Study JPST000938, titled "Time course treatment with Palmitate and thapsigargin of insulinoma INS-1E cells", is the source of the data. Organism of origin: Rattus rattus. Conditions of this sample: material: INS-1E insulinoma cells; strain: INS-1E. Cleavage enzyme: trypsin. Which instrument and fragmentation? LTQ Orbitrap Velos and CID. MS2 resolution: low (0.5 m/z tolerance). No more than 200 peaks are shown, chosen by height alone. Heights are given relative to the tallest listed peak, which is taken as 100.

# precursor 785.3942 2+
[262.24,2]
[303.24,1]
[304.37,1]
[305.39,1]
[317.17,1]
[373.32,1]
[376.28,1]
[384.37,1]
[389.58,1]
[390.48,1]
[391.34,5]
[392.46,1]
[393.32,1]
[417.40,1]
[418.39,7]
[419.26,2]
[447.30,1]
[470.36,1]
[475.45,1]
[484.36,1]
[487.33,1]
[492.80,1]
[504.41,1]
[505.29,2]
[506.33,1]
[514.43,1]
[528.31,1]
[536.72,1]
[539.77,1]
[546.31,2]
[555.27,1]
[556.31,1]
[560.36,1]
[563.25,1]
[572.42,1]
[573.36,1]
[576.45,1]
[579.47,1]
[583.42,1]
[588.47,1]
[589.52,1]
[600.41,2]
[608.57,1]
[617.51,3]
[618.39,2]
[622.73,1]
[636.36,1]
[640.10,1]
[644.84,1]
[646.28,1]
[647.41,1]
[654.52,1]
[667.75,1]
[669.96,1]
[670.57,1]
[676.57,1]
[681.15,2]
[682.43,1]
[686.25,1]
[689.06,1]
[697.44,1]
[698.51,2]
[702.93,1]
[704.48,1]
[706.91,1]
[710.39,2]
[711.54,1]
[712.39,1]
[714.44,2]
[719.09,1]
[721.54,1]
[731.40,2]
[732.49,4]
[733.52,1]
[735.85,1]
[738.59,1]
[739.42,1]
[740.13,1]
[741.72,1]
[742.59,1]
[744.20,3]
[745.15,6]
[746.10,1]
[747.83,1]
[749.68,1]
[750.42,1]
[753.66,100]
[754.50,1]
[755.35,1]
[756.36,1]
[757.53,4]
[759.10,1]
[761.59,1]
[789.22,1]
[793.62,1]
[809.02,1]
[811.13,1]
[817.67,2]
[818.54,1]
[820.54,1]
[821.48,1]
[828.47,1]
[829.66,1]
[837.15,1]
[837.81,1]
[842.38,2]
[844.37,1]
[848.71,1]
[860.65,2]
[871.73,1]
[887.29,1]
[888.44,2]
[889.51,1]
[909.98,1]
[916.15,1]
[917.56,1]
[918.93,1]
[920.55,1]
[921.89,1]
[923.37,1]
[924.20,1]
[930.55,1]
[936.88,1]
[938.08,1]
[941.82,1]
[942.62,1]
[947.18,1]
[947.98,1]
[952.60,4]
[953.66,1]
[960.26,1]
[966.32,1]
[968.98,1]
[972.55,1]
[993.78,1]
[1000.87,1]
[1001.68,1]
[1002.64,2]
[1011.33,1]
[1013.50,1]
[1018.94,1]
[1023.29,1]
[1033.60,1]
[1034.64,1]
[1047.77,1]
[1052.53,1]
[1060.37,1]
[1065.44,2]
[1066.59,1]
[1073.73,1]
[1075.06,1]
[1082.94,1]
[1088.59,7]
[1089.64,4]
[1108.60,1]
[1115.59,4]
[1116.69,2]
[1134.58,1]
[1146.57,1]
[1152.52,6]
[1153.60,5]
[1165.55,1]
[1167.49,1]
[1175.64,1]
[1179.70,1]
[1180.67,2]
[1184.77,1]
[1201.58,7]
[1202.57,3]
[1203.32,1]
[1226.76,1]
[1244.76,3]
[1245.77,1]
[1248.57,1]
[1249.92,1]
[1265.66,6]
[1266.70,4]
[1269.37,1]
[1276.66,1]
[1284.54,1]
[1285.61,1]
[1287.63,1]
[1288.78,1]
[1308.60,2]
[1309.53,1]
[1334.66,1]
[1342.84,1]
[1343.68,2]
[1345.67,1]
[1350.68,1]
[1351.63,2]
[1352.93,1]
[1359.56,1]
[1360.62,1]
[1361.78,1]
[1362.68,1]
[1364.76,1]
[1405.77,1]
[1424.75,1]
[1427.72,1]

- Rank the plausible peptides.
  #1 [iTRAQ8plex]-LSLNQGM[Oxidation]DESR [confident]

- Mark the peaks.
  262.24 (y2), 391.34 (y3), 392.46 (y3 iso1), 418.39 (b1), 419.26 (b1 iso1), 714.44 (b4-H2O), 732.49 (b4), 733.52 (b4 iso1), 860.65 (b5), 952.60 (y8), 953.66 (y8 iso1), 1152.52 (y10), 1153.60 (y10 iso1)

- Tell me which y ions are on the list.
  y2, y3, y8 and y10.